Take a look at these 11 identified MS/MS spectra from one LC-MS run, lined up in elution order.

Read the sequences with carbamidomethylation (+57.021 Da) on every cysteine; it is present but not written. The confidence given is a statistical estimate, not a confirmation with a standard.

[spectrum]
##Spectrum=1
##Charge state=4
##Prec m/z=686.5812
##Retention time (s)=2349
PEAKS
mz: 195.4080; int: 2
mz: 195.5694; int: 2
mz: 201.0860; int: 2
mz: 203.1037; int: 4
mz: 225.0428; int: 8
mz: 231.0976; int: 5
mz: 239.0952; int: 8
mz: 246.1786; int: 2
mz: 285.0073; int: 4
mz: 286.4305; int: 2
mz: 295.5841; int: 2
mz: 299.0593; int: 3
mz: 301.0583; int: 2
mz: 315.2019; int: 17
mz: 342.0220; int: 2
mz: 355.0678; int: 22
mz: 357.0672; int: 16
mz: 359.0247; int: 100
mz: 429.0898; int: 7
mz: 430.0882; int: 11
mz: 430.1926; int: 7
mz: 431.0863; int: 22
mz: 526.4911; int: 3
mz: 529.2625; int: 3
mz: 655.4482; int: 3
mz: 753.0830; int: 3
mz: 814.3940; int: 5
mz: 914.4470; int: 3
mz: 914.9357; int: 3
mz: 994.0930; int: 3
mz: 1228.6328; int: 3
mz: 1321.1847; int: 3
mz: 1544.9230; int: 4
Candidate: TEAQVQSTAEAGQDVAKEEQAQEPAK
How sure: 0.90
Precursor mass error: +0.5 ppm | Bonds covered: 7 of 25 | Observed mass: 2742.296 Da
What each peak is:
  315.2019 y3
  1228.6328 y11
  814.3940 y15^2
  914.4470 y17^2
  231.0976 b2
  430.1926 b4
  529.2625 b5
  203.1037 a2

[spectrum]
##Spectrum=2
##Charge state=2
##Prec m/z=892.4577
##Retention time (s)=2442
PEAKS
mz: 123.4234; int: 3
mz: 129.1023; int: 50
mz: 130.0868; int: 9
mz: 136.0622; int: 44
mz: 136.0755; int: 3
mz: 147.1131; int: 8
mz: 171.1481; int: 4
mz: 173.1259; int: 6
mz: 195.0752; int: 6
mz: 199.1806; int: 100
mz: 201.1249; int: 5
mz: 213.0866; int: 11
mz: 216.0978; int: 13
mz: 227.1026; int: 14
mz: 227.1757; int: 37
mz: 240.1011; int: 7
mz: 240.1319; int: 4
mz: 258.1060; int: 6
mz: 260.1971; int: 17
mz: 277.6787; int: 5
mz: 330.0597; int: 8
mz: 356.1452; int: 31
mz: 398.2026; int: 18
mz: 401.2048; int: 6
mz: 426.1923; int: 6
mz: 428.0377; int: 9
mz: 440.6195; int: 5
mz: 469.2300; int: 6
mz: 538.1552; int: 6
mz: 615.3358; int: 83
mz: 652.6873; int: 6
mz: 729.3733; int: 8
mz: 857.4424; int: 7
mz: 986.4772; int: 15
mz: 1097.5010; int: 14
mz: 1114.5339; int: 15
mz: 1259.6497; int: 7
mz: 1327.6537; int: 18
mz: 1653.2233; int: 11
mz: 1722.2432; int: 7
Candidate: LIETGGVQEQNPEELK
How sure: 0.99
Precursor mass error: +0.5 ppm | Bonds covered: 9 of 15 | Observed mass: 1782.901 Da
What each peak is:
  147.1131 y1
  260.1971 y2
  615.3358 y5
  729.3733 y6
  857.4424 y7
  986.4772 y8
  1114.5339 y9
  1327.6537 y12
  227.1757 b2
  129.1023 y1-18
  130.0868 y1-17
  1097.5010 y9-17
  199.1806 a2
  216.0978 int. TGG
  227.1026 int. PE
  356.1452 int. PEE
  401.2048 int. IETG
  469.2300 int. PEEL

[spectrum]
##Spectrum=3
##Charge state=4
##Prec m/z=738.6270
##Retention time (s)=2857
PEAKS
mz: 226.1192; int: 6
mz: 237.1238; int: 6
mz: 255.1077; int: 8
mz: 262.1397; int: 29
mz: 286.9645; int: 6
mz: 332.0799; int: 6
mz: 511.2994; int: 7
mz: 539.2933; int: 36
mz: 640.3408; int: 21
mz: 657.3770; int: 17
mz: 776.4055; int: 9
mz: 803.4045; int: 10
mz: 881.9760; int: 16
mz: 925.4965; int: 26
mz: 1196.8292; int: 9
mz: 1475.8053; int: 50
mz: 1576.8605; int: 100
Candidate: DRPAVTYNGQSWTYGELNAKANRLAR
How sure: 0.90
Precursor mass error: -0.3 ppm | Bonds covered: 7 of 25 | Observed mass: 2950.479 Da
What each peak is:
  1475.8053 y13
  1576.8605 y14
  881.9760 y15^2
  925.4965 y16^2
  539.2933 b5
  640.3408 b6
  803.4045 b7
  255.1077 b2-17
  511.2994 a5

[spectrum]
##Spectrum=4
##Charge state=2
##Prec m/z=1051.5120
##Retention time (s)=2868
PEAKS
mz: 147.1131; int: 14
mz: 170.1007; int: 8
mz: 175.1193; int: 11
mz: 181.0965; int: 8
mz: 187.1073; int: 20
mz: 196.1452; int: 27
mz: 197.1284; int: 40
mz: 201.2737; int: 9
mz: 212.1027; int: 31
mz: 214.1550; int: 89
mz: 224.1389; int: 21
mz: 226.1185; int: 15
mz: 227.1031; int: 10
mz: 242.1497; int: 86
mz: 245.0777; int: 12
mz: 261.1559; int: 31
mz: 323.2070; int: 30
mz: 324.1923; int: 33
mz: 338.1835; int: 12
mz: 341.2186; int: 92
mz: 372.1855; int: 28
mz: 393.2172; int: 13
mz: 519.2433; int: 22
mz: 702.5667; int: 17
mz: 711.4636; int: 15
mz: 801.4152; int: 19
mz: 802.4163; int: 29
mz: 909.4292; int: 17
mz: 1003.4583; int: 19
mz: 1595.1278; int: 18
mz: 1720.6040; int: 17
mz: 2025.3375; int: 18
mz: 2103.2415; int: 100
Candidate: QLVSPAGNQGFGLNAEEENK
How sure: 0.90
Precursor mass error: +0.9 ppm | Bonds covered: 5 of 19 | Observed mass: 2101.009 Da
What each peak is:
  147.1131 y1
  261.1559 y2
  519.2433 y4
  242.1497 b2
  341.2186 b3
  372.1855 y3-18
  224.1389 b2-18
  323.2070 b3-18
  324.1923 b3-17
  214.1550 a2
  187.1073 int. VS
  226.1185 int. PAG

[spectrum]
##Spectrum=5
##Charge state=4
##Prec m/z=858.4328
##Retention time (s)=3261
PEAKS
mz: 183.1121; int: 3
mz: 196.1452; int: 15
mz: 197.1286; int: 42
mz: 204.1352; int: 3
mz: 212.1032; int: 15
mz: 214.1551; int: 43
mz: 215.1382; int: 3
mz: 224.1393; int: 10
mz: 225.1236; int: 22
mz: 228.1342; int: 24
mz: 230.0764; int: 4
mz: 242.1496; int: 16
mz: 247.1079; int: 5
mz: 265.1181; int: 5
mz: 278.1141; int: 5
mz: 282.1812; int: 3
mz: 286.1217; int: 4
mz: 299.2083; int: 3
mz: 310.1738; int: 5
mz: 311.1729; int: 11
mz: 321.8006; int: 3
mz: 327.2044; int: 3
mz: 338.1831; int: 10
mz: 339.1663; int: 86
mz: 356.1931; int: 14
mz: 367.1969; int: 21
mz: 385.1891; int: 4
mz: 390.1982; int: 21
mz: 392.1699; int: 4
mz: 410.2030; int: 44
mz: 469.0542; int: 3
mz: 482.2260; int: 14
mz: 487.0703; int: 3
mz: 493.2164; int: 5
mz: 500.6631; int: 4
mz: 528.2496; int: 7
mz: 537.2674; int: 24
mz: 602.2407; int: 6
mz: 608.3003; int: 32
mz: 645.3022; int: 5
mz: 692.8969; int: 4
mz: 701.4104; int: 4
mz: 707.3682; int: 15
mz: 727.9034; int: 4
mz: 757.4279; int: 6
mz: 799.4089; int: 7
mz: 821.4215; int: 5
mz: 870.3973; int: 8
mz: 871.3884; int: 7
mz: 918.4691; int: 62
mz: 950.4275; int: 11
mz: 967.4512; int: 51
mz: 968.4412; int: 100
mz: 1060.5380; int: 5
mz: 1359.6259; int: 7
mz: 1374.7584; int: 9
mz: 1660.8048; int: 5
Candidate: GVAFAKRIETGMIHVNDTTINDEPNVAFGGEK
How sure: 0.90
Precursor mass error: +1.0 ppm | Bonds covered: 8 of 31 | Observed mass: 3429.702 Da
What each peak is:
  390.1982 y4
  537.2674 y5
  608.3003 y6
  707.3682 y7
  821.4215 y8
  918.4691 y9
  228.1342 b3
  1374.7584 b13
  311.1729 int. PNV

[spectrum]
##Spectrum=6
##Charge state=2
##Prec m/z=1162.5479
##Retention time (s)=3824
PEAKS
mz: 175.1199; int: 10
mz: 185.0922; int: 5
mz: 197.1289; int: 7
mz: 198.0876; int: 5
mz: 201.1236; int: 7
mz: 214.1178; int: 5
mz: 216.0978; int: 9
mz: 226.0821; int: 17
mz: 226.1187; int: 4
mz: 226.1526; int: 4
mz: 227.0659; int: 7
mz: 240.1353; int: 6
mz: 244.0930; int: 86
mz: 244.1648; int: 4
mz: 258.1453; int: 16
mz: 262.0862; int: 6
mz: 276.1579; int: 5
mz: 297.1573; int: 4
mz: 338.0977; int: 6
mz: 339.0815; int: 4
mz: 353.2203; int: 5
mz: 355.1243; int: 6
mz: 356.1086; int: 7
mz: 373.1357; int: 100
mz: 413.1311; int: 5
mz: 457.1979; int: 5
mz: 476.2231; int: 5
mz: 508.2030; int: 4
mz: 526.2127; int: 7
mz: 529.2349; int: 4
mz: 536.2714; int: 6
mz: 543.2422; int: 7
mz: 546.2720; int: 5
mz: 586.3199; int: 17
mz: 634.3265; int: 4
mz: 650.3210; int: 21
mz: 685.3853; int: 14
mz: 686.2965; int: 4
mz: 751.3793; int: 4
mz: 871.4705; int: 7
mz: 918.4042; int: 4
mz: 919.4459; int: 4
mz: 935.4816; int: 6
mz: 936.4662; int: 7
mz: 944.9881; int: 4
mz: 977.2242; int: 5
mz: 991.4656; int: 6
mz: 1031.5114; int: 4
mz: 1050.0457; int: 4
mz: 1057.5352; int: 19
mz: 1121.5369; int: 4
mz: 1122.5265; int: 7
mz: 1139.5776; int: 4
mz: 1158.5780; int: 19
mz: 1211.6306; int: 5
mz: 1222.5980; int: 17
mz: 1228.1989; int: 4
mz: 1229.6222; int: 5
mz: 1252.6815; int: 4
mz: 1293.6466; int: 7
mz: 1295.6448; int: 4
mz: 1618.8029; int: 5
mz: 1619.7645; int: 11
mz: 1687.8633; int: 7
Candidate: NEEIGVGFNAATGEWVNM[Oxidation]IEK
How sure: 0.90
Precursor mass error: +0.9 ppm | Bonds covered: 9 of 20 | Observed mass: 2323.081 Da
What each peak is:
  276.1579 y2
  536.2714 y4
  650.3210 y5
  935.4816 y7
  1121.5369 y9
  1222.5980 y10
  244.0930 b2
  373.1357 b3
  543.2422 b5
  258.1453 y2-18
  586.3199 y5-64
  871.4705 y7-64
  1057.5352 y9-64
  1158.5780 y10-64
  1229.6222 y11-64
  1618.8029 y15-64
  226.0821 b2-18
  227.0659 b2-17
  355.1243 b3-18
  356.1086 b3-17
  526.2127 b5-17
  216.0978 a2
  214.1178 int. VN
  262.0862 int. NM[Oxidation]

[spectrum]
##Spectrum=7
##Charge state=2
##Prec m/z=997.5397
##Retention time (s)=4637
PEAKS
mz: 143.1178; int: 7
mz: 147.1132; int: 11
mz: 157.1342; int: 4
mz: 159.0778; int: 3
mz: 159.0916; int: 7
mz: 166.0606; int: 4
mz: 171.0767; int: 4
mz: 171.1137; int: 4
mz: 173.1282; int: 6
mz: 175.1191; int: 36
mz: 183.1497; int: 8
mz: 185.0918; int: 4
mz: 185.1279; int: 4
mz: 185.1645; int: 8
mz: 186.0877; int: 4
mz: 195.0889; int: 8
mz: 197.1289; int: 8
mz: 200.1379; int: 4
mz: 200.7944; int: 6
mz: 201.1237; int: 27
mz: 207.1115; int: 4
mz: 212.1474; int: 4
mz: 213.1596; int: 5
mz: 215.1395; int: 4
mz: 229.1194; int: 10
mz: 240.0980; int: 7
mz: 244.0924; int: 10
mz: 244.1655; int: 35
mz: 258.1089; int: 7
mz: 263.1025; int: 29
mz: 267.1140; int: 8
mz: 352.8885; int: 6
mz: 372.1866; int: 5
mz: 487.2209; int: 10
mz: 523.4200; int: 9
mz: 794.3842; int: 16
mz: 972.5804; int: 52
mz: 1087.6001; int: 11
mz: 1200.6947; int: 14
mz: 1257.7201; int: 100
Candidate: [Gln->pyro-Glu]-QIFDIHGLDTQIIAASIR
How sure: 0.90
Precursor mass error: +0.8 ppm | Bonds covered: 7 of 17 | Observed mass: 1993.065 Da
What each peak is:
  175.1191 y1
  972.5804 y9
  1087.6001 y10
  1200.6947 y11
  1257.7201 y12
  372.1866 b3
  487.2209 b4
  794.3842 b7
  207.1115 b2-18
  197.1289 a2
  143.1178 int. GL-28
  157.1342 int. IA-28
  159.0778 int. AS
  171.1137 int. GL
  173.1282 int. SI-28
  185.1279 int. IA
  195.0889 int. HG
  201.1237 int. SI
  229.1194 int. DI
  263.1025 int. FD

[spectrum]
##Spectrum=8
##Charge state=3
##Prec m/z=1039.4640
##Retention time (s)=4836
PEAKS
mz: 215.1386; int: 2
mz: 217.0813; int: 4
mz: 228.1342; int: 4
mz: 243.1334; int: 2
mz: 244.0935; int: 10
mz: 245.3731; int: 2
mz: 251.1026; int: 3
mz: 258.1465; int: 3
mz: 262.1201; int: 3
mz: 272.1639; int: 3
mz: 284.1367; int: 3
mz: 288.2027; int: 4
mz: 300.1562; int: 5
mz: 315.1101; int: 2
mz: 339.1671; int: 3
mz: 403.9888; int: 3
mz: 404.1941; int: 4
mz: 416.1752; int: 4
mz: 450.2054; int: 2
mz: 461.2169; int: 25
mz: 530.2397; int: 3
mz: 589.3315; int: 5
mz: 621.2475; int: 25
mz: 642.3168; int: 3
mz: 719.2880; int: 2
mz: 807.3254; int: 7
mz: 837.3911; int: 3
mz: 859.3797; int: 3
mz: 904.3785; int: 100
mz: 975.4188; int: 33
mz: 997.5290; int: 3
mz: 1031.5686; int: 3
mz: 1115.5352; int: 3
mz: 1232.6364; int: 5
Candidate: ATDQSFSAETSEGVVLADFWAPWCGPCK
How sure: 0.90
Precursor mass error: +0.3 ppm | Bonds covered: 7 of 27 | Observed mass: 3115.370 Da
What each peak is:
  404.1941 y3
  461.2169 y4
  621.2475 y5
  807.3254 y6
  904.3785 y7
  975.4188 y8
  416.1752 b4
  217.0813 int. TD
  244.0935 int. DQ
  284.1367 int. PW
  300.1562 int. LAD
  315.1101 int. CGP

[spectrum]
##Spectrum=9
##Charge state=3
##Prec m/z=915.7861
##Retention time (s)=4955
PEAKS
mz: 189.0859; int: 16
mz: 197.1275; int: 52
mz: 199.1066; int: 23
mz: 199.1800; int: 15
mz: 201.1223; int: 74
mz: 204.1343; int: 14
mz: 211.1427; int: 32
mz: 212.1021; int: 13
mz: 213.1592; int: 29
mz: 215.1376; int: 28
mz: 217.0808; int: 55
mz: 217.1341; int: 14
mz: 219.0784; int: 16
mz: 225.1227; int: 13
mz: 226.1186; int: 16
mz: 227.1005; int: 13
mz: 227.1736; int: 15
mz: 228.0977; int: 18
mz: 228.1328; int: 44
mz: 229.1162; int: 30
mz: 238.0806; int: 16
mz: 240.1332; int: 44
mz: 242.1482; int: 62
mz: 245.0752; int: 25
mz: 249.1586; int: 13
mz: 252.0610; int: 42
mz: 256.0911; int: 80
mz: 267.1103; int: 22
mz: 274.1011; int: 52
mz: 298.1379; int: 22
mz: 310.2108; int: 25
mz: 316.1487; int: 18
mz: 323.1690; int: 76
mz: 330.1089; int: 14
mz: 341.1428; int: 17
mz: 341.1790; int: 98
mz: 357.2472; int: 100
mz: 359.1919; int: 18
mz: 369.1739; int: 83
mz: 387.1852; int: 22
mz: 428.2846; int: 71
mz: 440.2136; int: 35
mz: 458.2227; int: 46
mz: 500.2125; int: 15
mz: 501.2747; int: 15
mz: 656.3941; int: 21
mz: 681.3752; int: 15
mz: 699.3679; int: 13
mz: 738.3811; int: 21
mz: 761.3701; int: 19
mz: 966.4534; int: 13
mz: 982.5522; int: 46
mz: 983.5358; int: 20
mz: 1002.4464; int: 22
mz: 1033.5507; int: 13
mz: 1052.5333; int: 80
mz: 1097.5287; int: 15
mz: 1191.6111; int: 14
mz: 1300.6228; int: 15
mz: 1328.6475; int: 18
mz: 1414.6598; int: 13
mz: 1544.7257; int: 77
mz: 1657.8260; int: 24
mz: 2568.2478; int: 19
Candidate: EGSIMSEVAAIISEHCLFDLDAPIK
How sure: 0.90
Precursor mass error: -1.3 ppm | Bonds covered: 9 of 24 | Observed mass: 2744.336 Da
What each peak is:
  357.2472 y3
  428.2846 y4
  656.3941 y6
  1191.6111 y10
  1328.6475 y11
  1544.7257 y13
  1657.8260 y14
  274.1011 b3
  387.1852 b4
  256.0911 b3-18
  369.1739 b4-18
  500.2125 b5-18
  359.1919 a4
  242.1482 int. VAA
  298.1379 int. SEV-18
  316.1487 int. SEV

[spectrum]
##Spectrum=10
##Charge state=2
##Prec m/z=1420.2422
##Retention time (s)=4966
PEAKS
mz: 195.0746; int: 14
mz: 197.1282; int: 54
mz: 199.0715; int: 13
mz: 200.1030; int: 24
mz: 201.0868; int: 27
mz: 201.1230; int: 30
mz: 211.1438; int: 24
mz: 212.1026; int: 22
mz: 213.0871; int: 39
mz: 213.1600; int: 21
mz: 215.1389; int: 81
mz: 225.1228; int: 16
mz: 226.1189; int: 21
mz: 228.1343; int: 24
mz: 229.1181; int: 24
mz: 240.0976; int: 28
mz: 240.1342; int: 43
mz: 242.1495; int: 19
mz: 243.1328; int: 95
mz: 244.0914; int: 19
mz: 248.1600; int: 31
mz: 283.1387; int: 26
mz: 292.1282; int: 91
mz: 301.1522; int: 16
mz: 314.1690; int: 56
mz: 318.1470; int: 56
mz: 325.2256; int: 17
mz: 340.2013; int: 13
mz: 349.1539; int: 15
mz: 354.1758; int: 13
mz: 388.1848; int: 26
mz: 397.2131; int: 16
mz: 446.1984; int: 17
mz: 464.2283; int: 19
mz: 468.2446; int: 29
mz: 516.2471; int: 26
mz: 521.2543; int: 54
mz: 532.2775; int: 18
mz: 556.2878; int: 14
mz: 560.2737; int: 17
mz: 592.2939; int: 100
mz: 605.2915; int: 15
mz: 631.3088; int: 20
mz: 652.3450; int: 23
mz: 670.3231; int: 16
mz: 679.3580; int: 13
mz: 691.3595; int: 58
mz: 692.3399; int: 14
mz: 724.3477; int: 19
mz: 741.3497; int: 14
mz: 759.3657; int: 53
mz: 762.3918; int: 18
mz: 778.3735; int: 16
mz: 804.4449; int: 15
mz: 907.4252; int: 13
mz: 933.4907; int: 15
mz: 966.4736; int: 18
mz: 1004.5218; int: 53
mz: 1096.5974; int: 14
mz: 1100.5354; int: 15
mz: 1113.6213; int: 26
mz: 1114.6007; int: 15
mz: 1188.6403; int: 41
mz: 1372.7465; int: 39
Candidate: ELYQATAIYSANAAAIAIAEIVAGSETK
How sure: 0.90
Precursor mass error: +1.7 ppm | Bonds covered: 12 of 27 | Observed mass: 2838.470 Da
What each peak is:
  248.1600 y2
  464.2283 y4
  521.2543 y5
  592.2939 y6
  691.3595 y7
  804.4449 y8
  933.4907 y9
  1004.5218 y10
  1188.6403 y12
  1372.7465 y14
  243.1328 b2
  605.2915 b5
  225.1228 b2-18
  388.1848 b3-18
  516.2471 b4-18
  759.3657 b7-18
  215.1389 a2
  228.1343 int. VAG
  283.1387 int. QAT-18
  301.1522 int. QAT
  314.1690 int. IAE

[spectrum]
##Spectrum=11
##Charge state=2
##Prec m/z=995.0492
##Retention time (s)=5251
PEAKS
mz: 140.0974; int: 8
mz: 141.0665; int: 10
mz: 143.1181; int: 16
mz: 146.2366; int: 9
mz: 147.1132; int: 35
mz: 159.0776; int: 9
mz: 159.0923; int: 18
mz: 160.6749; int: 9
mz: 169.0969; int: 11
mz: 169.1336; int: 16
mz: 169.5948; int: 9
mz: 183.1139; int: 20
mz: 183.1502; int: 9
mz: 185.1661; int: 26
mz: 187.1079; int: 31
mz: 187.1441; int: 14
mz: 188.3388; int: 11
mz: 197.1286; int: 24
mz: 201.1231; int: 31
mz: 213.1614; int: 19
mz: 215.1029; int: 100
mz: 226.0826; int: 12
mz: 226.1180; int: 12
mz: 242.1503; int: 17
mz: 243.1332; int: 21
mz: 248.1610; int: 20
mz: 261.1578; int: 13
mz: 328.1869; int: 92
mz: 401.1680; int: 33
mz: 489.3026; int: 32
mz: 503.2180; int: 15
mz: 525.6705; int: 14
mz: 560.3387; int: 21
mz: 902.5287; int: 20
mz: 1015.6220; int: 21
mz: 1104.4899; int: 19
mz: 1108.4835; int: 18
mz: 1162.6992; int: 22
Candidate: DVIVDADVFIGVSVAGALTK
How sure: 0.90
Precursor mass error: +0.4 ppm | Bonds covered: 9 of 19 | Observed mass: 1988.084 Da
What each peak is:
  147.1132 y1
  248.1610 y2
  489.3026 y5
  560.3387 y6
  902.5287 y10
  1015.6220 y11
  1162.6992 y12
  215.1029 b2
  328.1869 b3
  187.1079 a2
  185.1661 int. VI-28
  213.1614 int. VI
  242.1503 int. GAL
  261.1578 int. FI
  401.1680 int. VDAD

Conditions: Conditions of this sample: organism: Bacillus sp. Peptides were generated by digestion with trypsin.